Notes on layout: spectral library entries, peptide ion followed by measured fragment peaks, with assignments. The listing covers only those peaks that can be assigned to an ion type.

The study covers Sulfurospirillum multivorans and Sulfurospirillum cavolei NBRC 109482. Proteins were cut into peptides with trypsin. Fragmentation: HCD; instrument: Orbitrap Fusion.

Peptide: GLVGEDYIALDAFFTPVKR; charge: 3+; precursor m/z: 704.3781
120.081	12	imm(F)
129.102	6	internal VG-CO
136.076	14	imm(Y)
143.118	100	a2
157.097	11	internal VG
157.134	5	internal IA-CO
159.076	4	internal GE-CO
171.113	73	b2
175.119	16	y1
185.128	6	internal IA
187.071	10	internal GE
245.077	4	internal ED
249.160	8	internal YI-CO
251.103	8	internal DY-CO
270.181	15	b3
277.155	7	internal YI
279.097	15	internal DY
286.140	5	internal VGE
300.155	11	internal ALD
302.098	29	internal GED
303.214	5	y2
327.202	5	b4
348.192	6	internal YIA
371.193	6	internal ALDA
392.182	14	internal DYI
401.167	10	internal VGED
408.140	6	internal EDY
463.219	12	internal DYIA
465.162	22	internal GEDY
483.282	6	y8^2
499.335	43	y4
540.796	6	y9^2
597.338	10	y10^2
600.383	31	y5
632.857	28	y11^2
689.399	20	y12^2
747.452	50	y6
770.931	12	y13^2
771.433	14	y13^2 M+1
828.444	16	y14^2
892.966	8	y15^2
894.521	44	y7
912.471	7	y16-H2O^2
921.476	57	y16^2
965.558	50	y8
971.010	18	y17^2
1080.584	75	y9
1193.668	45	y10
1264.706	72	y11
1377.791	14	y12
Chance of being right: 99%

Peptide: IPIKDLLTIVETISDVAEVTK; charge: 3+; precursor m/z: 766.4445
129.102	41	y1-H2O
130.086	9	y1-NH3
147.113	15	y1
171.113	8	internal VA
173.128	8	internal IS-CO
183.149	12	a2
185.165	17	internal IV-CO
187.144	28	internal LT-CO
197.129	10	internal LT-H2O
201.123	20	internal IS
211.144	8	b2
213.160	15	internal IV
215.139	15	internal LT
227.175	9	internal LL
229.118	14	internal DL
248.160	15	y2
300.155	12	internal VAE
312.155	17	internal VET-H2O
330.166	8	internal VET
347.228	8	y3
447.787	11	b8^2
476.270	9	y4
495.323	10	b9-H2O^2
504.328	12	b9^2
547.310	23	y5
646.378	14	y6
659.903	21	b12-H2O^2
761.404	32	y7
848.436	100	y8
876.556	30	b8-H2O
894.565	33	b8
961.519	40	y9
989.641	14	b9-H2O
1007.651	42	b9
1062.570	24	y10
1106.720	9	b10
1173.599	11	y11-H2O
1191.609	29	y11
Chance of being right: 99%

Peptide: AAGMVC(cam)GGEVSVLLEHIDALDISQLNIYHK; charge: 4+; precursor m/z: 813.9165
110.071	16	imm(H)
115.087	15	a2
133.043	17	imm(C(cam))
143.082	22	b2
147.113	17	y1
161.074	10	internal GM-CO
189.069	25	internal GM
200.103	100	b3
201.123	14	internal IS
216.098	13	internal SQ
218.059	21	internal C(cam)G
229.118	11	internal EV
232.111	11	internal VC(cam)-CO
244.093	17	internal GGE
260.106	44	internal VC(cam)
266.161	12	y2-H2O
275.081	22	internal C(cam)GG
284.172	37	y2
288.137	17	internal GMV
301.129	11	internal YH
303.148	42	a4
331.143	74	b4
343.161	11	internal GGEV
359.175	19	internal AGMV
402.217	30	a5
404.124	51	internal C(cam)GGE
430.212	33	b5
447.235	39	y3
501.772	15	y8^2
560.320	17	y4
674.363	48	y5
787.447	44	y6
888.474	12	y24^3
890.474	19	y15^2
898.481	13	y7-NH3
915.506	23	y7
941.817	22	y25^3
985.512	10	y8-NH3
1002.538	76	y8
1011.538	20	y17^2
1068.079	40	y18^2
1069.517	19	b21^2
1115.623	22	y9
1117.615	22	y19^2
1152.623	13	y20-NH3^2
1161.129	64	y20^2
1210.664	27	y21^2
1230.648	30	y10
1303.696	14	y23^2
1332.207	35	y24^2
1529.798	13	y13
Chance of being right: 99%